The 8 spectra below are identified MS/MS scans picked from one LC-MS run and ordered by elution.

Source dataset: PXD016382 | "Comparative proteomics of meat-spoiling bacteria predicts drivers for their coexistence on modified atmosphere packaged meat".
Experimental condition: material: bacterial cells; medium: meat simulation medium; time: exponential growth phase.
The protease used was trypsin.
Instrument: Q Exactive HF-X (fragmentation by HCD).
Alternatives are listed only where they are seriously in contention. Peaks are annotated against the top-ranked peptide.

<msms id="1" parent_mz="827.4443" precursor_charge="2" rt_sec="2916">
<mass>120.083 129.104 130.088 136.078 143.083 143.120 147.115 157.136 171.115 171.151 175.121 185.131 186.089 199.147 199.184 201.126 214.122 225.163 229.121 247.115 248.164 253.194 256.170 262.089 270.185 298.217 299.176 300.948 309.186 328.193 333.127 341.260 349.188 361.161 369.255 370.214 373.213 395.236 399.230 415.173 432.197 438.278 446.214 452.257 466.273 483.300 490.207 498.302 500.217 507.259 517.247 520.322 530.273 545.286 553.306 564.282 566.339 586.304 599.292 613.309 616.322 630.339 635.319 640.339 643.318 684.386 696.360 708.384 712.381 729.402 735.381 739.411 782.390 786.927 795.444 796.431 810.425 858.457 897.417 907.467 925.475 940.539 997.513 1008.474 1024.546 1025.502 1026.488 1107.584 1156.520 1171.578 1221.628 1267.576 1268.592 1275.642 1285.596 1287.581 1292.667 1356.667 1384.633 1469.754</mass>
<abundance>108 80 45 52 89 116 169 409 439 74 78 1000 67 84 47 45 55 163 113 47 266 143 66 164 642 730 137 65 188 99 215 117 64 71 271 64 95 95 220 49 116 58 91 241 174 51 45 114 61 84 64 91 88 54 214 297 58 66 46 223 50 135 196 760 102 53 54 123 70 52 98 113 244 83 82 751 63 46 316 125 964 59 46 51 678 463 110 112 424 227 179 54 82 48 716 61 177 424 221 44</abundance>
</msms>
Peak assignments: 147.115 -> y1 +K, 248.164 -> y2 +T, 395.236 -> y3 +F, 452.257 -> y4 +G, 553.306 -> y5 +T, 640.339 -> y6 +S, 739.411 -> y7 +V, 796.431 -> y8 +G, 925.475 -> y9 +E, 1024.546 -> y10 +V, 1171.578 -> y11 +M[Oxidation], 643.318 -> y12(2+) +N, 1356.667 -> y13 +A, 1469.754 -> y14 +I, 735.381 -> y14(2+), 185.131 -> b2 +AL, 298.217 -> b3 +I, 369.255 -> b4 +A, 483.300 -> b5 +N, 630.339 -> b6 +M[Oxidation], 729.402 -> b7 +V, 858.457 -> b8 +E, 129.104 -> y1-18, 130.088 -> y1-17, 907.467 -> y9-18, 1107.584 -> y11-64, 1221.628 -> y12-64, 1268.592 -> y12-17, 1292.667 -> y13-64, 466.273 -> b5-17, 566.339 -> b6-64, 613.309 -> b6-17, 712.381 -> b7-17, 997.513 -> b10-17, 157.136 -> a2, 341.260 -> a4, 795.444 -> parent-64(2+), 186.089 -> int AN, 201.126 -> int VE-28, 229.121 -> int VE, 247.115 -> int M[Oxidation]V, 262.089 -> int NM[Oxidation], 299.176 -> int IAN, 333.127 -> int ANM[Oxidation], 361.161 -> int NM[Oxidation]V, 432.197 -> int ANM[Oxidation]V, 446.214 -> int IANM[Oxidation], 490.207 -> int NM[Oxidation]VE, 120.083 -> immonium F
Assignment: ALIANM[Oxidation]VEGVSTGFTK (99%)
Mass error: +17.9 ppm | Bonds covered: 14 of 15 | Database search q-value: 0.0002 | Species: Brochothrix thermosphacta
Looks chimeric with: VAVVEMQDFAGGTSSR (2+, m/z 827.41): 171.115 -> b2, 175.121 -> y1, 270.185 -> b3, 349.188 -> y3, 498.302 -> b5, 507.259 -> y5, 564.282 -> y6, 635.319 -> y7, 782.390 -> y8, 897.417 -> y9, 1156.520 -> y11, 1384.633 -> y13

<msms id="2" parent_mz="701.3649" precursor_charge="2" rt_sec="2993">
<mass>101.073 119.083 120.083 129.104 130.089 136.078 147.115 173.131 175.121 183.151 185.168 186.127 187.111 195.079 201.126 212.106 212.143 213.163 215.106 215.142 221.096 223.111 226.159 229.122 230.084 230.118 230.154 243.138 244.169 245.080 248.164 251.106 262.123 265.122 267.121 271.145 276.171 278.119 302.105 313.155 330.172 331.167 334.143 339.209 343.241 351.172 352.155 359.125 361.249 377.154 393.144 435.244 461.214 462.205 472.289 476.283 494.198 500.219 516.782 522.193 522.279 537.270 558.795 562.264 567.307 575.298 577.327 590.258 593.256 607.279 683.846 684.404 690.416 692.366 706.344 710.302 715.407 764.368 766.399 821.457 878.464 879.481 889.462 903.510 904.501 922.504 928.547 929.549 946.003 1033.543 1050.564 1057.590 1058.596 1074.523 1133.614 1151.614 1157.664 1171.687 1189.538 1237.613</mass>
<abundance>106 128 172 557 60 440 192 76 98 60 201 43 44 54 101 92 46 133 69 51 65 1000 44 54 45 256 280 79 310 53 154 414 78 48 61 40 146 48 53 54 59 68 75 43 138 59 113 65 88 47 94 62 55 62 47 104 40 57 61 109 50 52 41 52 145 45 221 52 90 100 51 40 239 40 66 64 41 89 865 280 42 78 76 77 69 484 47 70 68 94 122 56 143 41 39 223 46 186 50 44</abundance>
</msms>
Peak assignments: 147.115 -> y1 +K, 248.164 -> y2 +T, 361.249 -> y3 +I, 476.283 -> y4 +D, 577.327 -> y5 +T, 690.416 -> y6 +L, 821.457 -> y7 +M, 922.504 -> y8 +T, 1050.564 -> y9 +Q, 1151.614 -> y10 +T, 251.106 -> b2 +SY, 352.155 -> b3 +T, 129.104 -> y1-18, 130.089 -> y1-17, 230.154 -> y2-18, 343.241 -> y3-18, 904.501 -> y8-18, 1033.543 -> y9-17, 516.782 -> y9-18(2+), 567.307 -> y10-18(2+), 334.143 -> b3-18, 462.205 -> b4-18, 223.111 -> a2, 313.155 -> int TQT-18, 330.172 -> int LTD, 331.167 -> int TQT, 461.214 -> int MLTD, 101.073 -> immonium Q, 136.078 -> immonium Y
Assignment: SYTQTMLTDITK (90%)
Mass error: +21.0 ppm | Bonds covered: 10 of 11 | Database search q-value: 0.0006 | Species: Brochothrix thermosphacta

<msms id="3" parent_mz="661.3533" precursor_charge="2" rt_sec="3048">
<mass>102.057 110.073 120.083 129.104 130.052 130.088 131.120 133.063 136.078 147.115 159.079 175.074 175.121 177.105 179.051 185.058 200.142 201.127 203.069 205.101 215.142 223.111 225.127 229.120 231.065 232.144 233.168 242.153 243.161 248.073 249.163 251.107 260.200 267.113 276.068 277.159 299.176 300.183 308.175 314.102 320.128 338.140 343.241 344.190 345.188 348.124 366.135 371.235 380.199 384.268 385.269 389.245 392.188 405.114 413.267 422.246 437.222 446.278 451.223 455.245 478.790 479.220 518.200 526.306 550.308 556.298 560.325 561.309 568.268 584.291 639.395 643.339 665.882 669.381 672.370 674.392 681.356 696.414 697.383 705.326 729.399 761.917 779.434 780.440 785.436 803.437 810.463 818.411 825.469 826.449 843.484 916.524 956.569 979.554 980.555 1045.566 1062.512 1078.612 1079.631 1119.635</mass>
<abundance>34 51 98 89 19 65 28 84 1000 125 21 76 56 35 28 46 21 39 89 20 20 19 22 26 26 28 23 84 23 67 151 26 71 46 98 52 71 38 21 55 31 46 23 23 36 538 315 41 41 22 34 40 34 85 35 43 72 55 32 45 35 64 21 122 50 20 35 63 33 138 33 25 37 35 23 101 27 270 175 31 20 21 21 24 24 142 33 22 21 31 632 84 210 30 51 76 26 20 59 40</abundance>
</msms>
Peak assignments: 147.115 -> y1 +K, 260.200 -> y2 +I, 389.245 -> y3 +E, 526.306 -> y4 +H, 639.395 -> y5 +L, 696.414 -> y6 +G, 843.484 -> y7 +F, 422.246 -> y7(2+), 956.569 -> y8 +I, 478.790 -> y8(2+), 1119.635 -> y9 +Y, 560.325 -> y9(2+), 203.069 -> b2 +DS, 366.135 -> b3 +Y, 479.220 -> b4 +I, 1062.512 -> b9, 129.104 -> y1-18, 130.088 -> y1-17, 371.235 -> y3-18, 825.469 -> y7-18, 185.058 -> b2-18, 348.124 -> b3-18, 175.074 -> a2, 338.140 -> a3, 451.223 -> a4, 177.105 -> int FG-28, 205.101 -> int FG, 223.111 -> int SY-28, 249.163 -> int YI-28, 251.107 -> int SY, 267.113 -> int HE, 277.159 -> int YI, 308.175 -> int GLH, 380.199 -> int LHE, 437.222 -> int GLHE, 455.245 -> int FGLH, 102.057 -> immonium E, 110.073 -> immonium H, 120.083 -> immonium F, 136.078 -> immonium Y
Assignment: DSYIFGLHEIK (99%)
Mass error: +15.6 ppm | Bonds covered: 9 of 10 | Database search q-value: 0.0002 | Species: Brochothrix thermosphacta

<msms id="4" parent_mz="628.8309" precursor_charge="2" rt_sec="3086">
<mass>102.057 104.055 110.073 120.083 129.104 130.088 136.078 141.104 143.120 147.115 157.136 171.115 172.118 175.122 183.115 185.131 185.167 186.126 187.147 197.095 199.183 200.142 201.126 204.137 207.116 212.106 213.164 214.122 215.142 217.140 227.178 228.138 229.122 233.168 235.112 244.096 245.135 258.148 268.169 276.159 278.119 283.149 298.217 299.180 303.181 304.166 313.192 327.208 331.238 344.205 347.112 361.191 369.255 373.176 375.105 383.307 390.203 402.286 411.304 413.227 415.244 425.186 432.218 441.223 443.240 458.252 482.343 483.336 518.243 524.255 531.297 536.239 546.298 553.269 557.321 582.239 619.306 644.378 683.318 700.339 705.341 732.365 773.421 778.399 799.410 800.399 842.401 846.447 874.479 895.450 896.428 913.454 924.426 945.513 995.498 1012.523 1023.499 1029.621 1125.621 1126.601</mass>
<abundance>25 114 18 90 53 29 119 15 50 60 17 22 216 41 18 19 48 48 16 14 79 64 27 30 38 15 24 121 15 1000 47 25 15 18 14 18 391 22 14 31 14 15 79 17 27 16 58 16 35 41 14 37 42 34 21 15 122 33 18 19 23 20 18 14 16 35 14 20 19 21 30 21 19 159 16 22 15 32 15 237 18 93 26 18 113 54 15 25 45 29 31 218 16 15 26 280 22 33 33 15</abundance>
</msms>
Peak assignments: 147.115 -> y1 +K, 276.159 -> y2 +E, 390.203 -> y3 +N, 553.269 -> y4 +Y, 700.339 -> y5 +F, 799.410 -> y6 +V, 913.454 -> y7 +N, 1012.523 -> y8 +V, 245.135 -> b2 +MI, 344.205 -> b3 +V, 458.252 -> b4 +N, 557.321 -> b5 +V, 129.104 -> y1-18, 130.088 -> y1-17, 258.148 -> y2-18, 373.176 -> y3-17, 536.239 -> y4-17, 683.318 -> y5-17, 895.450 -> y7-18, 896.428 -> y7-17, 995.498 -> y8-17, 441.223 -> b4-17, 217.140 -> a2, 185.167 -> int IV-28, 186.126 -> int VN-28, 213.164 -> int IV, 214.122 -> int VN, 244.096 -> int NE, 278.119 -> int YN, 313.192 -> int VNV, 327.208 -> int IVN, 361.191 -> int NVF, 425.186 -> int FYN, 524.255 -> int NVFY, 102.057 -> immonium E, 104.055 -> immonium M, 120.083 -> immonium F, 136.078 -> immonium Y
Assignment: MIVNVFYNEK (99%)
Mass error: +16.0 ppm | Bonds covered: 8 of 9 | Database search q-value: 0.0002

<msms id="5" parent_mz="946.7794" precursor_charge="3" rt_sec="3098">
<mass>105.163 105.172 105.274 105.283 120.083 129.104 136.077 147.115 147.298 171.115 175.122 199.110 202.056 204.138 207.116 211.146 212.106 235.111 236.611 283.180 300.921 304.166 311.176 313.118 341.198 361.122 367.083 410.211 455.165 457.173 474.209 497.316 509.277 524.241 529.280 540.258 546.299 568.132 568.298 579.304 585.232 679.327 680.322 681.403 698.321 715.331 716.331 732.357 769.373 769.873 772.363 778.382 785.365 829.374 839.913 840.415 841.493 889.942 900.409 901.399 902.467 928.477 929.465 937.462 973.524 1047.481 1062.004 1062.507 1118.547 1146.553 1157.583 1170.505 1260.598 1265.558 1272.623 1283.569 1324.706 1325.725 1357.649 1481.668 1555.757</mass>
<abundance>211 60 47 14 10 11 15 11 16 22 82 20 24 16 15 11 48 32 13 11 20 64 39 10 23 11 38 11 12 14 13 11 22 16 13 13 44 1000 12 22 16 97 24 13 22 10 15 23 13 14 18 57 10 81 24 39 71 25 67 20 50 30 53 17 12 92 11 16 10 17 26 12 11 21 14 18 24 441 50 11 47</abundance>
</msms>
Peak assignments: 147.115 -> y1 +K, 204.138 -> y2 +G, 341.198 -> y3 +H, 715.331 -> y6 +ENM, 829.374 -> y8 +GG, 900.409 -> y9 +A, 1047.481 -> y10 +F, 524.241 -> y10(2+), 1146.553 -> y11 +V, 1260.598 -> y12 +N, 1357.649 -> y13 +P, 679.327 -> y13(2+), 1555.757 -> y15 +PT, 778.382 -> y15(2+), 1062.004 -> y20(2+), 1118.547 -> y21(2+) +L, 716.331 -> b8, 1283.569 -> b13, 1481.668 -> b15 +PT, 129.104 -> y1-18, 769.373 -> y15-18(2+), 769.873 -> y15-17(2+), 313.118 -> b4-18, 457.173 -> b6-18, 585.232 -> b7-18, 698.321 -> b8-18, 1265.558 -> b13-18, 311.176 -> int PNV, 410.211 -> int PTPN, 455.165 -> int SYM[Oxidation]G, 509.277 -> int PTPNV, 120.083 -> immonium F, 136.077 -> immonium Y, 1062.507 -> y20(2+)+i
Assignment: GGTDGSQLSYM[Oxidation]GLPTPNVFAGGENMHGK (90%)
Mass error: +14.6 ppm | Bonds covered: 13 of 27 | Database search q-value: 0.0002 | Species: Brochothrix thermosphacta

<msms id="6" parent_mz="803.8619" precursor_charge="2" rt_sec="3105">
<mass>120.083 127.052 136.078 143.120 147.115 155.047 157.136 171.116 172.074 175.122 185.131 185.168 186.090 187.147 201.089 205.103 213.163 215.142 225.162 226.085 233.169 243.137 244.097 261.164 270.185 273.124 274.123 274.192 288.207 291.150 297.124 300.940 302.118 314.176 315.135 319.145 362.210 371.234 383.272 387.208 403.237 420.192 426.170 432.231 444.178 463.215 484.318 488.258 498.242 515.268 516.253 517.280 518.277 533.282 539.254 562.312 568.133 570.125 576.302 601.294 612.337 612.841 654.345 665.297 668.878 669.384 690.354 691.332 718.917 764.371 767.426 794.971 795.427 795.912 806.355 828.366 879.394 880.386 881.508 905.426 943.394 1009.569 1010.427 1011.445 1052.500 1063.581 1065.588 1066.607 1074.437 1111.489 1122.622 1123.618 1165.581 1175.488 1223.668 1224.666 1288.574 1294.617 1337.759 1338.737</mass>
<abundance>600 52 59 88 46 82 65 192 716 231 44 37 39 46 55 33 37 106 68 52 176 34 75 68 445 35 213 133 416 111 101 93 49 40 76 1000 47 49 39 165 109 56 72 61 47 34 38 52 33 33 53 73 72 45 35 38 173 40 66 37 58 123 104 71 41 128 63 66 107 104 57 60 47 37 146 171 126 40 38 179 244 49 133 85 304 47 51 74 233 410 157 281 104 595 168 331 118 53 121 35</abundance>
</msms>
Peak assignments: 175.122 -> y1 +R, 288.207 -> y2 +I, 403.237 -> y3 +D, 665.297 -> y5 +M[Oxidation]D, 828.366 -> y6 +Y, 943.394 -> y7 +D, 1074.437 -> y8 +M, 1175.488 -> y9 +T, 1288.574 -> y10 +I, 172.074 -> b2 +GN, 319.145 -> b3 +F, 432.231 -> b4 +I, 533.282 -> b5 +T, 764.371 -> y6-64, 879.394 -> y7-64, 1111.489 -> y9-64, 155.047 -> b2-17, 302.118 -> b3-17, 515.268 -> b5-18, 516.253 -> b5-17, 291.150 -> a3, 362.210 -> int FIT, 120.083 -> immonium F, 136.078 -> immonium Y
Assignment: GNFITMDYM[Oxidation]DDIR (99%)
Mass error: +18.0 ppm | Bonds covered: 10 of 12 | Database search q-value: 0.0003 | Species: Brochothrix thermosphacta
Looks chimeric with: GIVLTGGGALLHNIDR (2+, m/z 803.47): 171.116 -> b2, 270.185 -> b3, 383.272 -> b4, 484.318 -> b5, 517.280 -> y4, 654.345 -> y5, 767.426 -> y6, 1122.622 -> y11, 1223.668 -> y12

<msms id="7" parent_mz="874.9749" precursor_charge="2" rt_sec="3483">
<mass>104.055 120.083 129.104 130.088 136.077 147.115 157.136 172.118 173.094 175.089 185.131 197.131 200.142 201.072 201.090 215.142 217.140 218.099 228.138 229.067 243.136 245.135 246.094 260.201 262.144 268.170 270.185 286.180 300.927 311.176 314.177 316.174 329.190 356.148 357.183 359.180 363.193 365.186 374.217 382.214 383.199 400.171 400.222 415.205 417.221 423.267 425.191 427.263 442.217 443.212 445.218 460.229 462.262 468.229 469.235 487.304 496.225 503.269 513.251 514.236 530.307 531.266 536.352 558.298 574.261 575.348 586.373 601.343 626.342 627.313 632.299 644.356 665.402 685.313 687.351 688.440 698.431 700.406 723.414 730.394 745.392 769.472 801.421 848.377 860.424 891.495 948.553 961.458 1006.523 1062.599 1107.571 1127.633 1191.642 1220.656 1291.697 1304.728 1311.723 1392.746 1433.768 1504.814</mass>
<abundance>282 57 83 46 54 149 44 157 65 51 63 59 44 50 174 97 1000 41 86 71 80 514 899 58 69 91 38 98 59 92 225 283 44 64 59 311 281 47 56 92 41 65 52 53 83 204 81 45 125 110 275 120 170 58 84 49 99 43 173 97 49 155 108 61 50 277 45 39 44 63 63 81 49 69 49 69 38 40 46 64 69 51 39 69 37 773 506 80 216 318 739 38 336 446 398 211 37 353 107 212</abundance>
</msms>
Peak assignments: 147.115 -> y1 +K, 262.144 -> y2 +D, 363.193 -> y3 +T, 462.262 -> y4 +V, 575.348 -> y5 +L, 688.440 -> y6 +I, 948.553 -> y8 +PY, 1062.599 -> y9 +N, 1191.642 -> y10 +E, 1304.728 -> y11 +L, 1433.768 -> y12 +E, 1504.814 -> y13 +A, 245.135 -> b2 +MI, 316.174 -> b3 +A, 445.218 -> b4 +E, 558.298 -> b5 +L, 687.351 -> b6 +E, 129.104 -> y1-18, 130.088 -> y1-17, 644.356 -> y11-17(2+), 217.140 -> a2, 417.221 -> a4, 530.307 -> a5, 314.177 -> int IAE, 357.183 -> int LEN, 427.263 -> int IAEL, 104.055 -> immonium M, 136.077 -> immonium Y
Assignment: MIAELENPYILVTDK (99%)
Mass error: +16.4 ppm | Bonds covered: 12 of 14 | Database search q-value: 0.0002 | Species: Brochothrix thermosphacta

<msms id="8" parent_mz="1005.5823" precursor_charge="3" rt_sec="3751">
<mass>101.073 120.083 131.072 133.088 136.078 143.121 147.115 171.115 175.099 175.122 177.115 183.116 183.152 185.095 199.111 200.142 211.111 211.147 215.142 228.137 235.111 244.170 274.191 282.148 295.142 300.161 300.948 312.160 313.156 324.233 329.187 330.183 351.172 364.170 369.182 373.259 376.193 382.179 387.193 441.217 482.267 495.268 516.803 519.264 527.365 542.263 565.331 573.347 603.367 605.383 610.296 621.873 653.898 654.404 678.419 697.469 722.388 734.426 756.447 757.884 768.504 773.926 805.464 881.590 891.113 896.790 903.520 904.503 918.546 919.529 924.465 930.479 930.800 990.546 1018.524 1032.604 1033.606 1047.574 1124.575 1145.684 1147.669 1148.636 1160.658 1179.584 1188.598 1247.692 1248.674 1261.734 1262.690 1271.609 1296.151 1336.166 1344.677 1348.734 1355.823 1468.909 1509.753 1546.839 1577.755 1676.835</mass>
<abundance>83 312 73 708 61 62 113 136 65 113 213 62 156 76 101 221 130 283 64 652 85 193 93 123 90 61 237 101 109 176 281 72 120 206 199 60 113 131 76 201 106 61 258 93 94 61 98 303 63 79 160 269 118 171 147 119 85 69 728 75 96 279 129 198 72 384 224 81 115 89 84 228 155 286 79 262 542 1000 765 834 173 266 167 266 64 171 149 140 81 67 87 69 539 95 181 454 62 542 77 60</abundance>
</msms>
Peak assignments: 175.122 -> y1 +R, 274.191 -> y2 +V, 373.259 -> y3 +V, 756.447 -> y7, 903.520 -> y8 +F, 990.546 -> y9 +S, 1047.574 -> y10 +G, 1160.658 -> y11 +I, 1247.692 -> y12 +S, 1348.734 -> y13 +T, 1546.839 -> y15 +PT, 773.926 -> y15(2+), 605.383 -> b5, 734.426 -> b6 +E, 805.464 -> b7 +A, 918.546 -> b8 +L, 1032.604 -> b9 +N, 516.803 -> b9(2+), 1145.684 -> b10 +L, 573.347 -> b10(2+), 621.873 -> b11(2+) +P, 1355.823 -> b12 +L, 678.419 -> b12(2+), 1468.909 -> b13 +L, 919.529 -> b17-17(2+), 282.148 -> int PTT-18, 295.142 -> int PQS-18, 300.161 -> int PTT, 313.156 -> int PQS, 324.233 -> int LPL, 387.193 -> int PTTS, 101.073 -> immonium Q, 120.083 -> immonium F
Assignment: ILLQHEALNLPLLPTTSIGSFPQSAVVR (90%)
Mass error: +9.5 ppm | Bonds covered: 19 of 27 | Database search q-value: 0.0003 | Species: Brochothrix thermosphacta
Looks chimeric with: NLTPSQQPDLFVVFNHPTFVSEWADK (3+, m/z 1006.18): 147.115 -> y1, 228.137 -> b2, 329.187 -> b3, 519.264 -> y4, 1179.584 -> y10, 1577.755 -> y13, 1676.835 -> y14